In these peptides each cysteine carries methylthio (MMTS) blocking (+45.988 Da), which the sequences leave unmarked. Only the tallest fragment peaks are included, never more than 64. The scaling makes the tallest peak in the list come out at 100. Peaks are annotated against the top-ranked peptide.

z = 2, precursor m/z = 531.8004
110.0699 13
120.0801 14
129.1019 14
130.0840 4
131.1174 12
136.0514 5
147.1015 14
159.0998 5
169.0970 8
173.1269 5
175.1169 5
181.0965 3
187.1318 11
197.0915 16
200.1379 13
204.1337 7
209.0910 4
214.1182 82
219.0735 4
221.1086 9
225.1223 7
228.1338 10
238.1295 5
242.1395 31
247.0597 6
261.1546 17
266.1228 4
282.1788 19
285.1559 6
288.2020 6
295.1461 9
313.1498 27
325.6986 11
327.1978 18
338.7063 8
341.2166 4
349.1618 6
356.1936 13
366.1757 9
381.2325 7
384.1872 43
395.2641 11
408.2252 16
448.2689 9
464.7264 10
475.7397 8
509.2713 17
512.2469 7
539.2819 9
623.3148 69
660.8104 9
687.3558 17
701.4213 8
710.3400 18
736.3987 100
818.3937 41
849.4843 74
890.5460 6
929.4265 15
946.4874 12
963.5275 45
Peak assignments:
mz,ion
204.13,y2 +GK
261.15,y3 +G
408.23,y4 +F
509.27,y5 +T
623.31,y6 +N
736.40,y7 +L
849.48,y8 +I
963.53,y9 +N
214.12,b2 +VN
327.20,b3 +I
129.10,y1-H2O
130.08,y1-NH3
946.49,y9-NH3
197.09,b2-NH3
200.14,int(NI-CO)
228.13,int(NI)
341.22,int(NIL)
120.08,immonium F
Top candidate: VNILNTFGGK - 0.99
Modifications: none; Chemical formula: C48H79N13O14; Intensity explained: 52%; Backbone bonds with an ion: 8 of 9; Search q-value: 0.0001

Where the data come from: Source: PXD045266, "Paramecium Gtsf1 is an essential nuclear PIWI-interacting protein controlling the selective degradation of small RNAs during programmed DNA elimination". Source species: Paramecium triaurelia. The proteins underwent trypsin digestion. Mass spectrometer used: LTQ Orbitrap Elite.